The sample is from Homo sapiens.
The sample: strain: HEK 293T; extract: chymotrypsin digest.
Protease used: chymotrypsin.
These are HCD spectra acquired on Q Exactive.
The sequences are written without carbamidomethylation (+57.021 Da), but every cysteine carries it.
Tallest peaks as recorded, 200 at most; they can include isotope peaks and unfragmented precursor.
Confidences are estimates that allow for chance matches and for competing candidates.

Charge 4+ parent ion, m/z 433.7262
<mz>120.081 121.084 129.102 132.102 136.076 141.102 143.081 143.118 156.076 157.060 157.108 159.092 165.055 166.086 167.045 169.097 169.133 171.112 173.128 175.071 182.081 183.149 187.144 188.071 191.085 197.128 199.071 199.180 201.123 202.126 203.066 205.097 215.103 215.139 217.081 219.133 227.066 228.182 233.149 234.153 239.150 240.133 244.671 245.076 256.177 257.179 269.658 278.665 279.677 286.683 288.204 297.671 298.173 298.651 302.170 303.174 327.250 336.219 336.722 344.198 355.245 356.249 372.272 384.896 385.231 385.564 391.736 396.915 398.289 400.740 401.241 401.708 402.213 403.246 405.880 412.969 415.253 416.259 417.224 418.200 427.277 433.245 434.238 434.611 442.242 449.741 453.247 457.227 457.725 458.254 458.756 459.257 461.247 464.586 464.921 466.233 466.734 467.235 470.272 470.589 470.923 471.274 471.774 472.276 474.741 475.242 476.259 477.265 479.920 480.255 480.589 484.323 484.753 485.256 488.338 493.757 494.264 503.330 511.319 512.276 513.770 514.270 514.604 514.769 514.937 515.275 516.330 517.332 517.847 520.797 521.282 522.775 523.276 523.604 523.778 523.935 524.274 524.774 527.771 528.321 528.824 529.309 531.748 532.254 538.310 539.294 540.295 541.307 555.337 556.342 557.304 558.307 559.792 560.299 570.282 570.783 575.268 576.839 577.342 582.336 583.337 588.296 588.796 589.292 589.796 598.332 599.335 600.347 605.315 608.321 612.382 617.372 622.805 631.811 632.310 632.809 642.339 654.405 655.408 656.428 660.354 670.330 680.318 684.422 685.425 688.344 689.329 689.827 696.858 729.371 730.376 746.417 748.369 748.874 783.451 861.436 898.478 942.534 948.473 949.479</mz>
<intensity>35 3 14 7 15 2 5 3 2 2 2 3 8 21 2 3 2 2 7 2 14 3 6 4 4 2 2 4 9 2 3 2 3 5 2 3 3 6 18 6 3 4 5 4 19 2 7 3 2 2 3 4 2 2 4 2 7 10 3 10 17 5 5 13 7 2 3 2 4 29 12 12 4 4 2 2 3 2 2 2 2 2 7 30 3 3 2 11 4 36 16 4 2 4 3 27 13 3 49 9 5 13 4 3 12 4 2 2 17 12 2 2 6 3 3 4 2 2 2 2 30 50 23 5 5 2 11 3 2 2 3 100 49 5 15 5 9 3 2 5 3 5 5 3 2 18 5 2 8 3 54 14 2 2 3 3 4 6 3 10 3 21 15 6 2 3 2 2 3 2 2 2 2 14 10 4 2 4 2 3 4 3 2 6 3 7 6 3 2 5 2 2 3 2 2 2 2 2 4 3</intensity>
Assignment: RVVDSMEDEVQRRL (0.99)
Modified residues: none
Theoretical neutral mass: 1730.8734 Da
Mass error: +1.3 ppm
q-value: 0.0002
Protein: Phenylalanine--tRNA ligase alpha subunit (FARSA, Q9Y285)
Protein's organism: Homo sapiens
Order not shown by the fragments: R1-V2, Q11-R12
Interpreted peaks: b2-NH3²⁺ at 120.081, y1 at 132.102, internal DS-CO at 175.071, internal DS at 203.066, internal VD at 215.103, internal ED-CO at 217.081, internal ED-H2O at 227.066, a2 at 228.182, b2-NH3 at 239.150, internal ED at 245.076, b2 at 256.177, b2+i at 257.179, y4²⁺ at 286.683, y2 at 288.204, a3 at 327.250, y5²⁺ at 336.219, y5²⁺+i at 336.722, b3 at 355.245, b3+i at 356.249, y6-H2O²⁺ at 391.736, y6²⁺ at 400.740, y6²⁺+i at 401.241, y3-NH3 at 427.277, y7-NH3²⁺ at 449.741, b4-NH3 at 453.247, y7²⁺ at 458.254, y7²⁺+i at 458.756, y7²⁺+2i at 459.257, b4 at 470.272, b4+i at 471.274, b4+2i at 472.276, y8-H2O²⁺ at 513.770, y8²⁺ at 522.775, y8²⁺+i at 523.276, y8²⁺+2i at 523.778, y8²⁺+3i at 524.274, a5 at 529.309, b5-H2O at 539.294, b5-H2O+i at 540.295, y4-NH3 at 555.337, y4-NH3+i at 556.342, b5 at 557.304, b5+i at 558.307, y9²⁺ at 588.296, y9²⁺+i at 588.796, y9²⁺+2i at 589.292, y9²⁺+3i at 589.796, y10-H2O²⁺ at 622.805, y10²⁺ at 631.811, y10²⁺+i at 632.310, y10²⁺+2i at 632.809, y5-NH3 at 654.405, y5-NH3+i at 655.408, a6 at 660.354, b6-H2O at 670.330, y11-H2O²⁺ at 680.318, b6 at 688.344, y11²⁺ at 689.329, y11²⁺+i at 689.827, y6-NH3 at 783.451, y7-NH3 at 898.478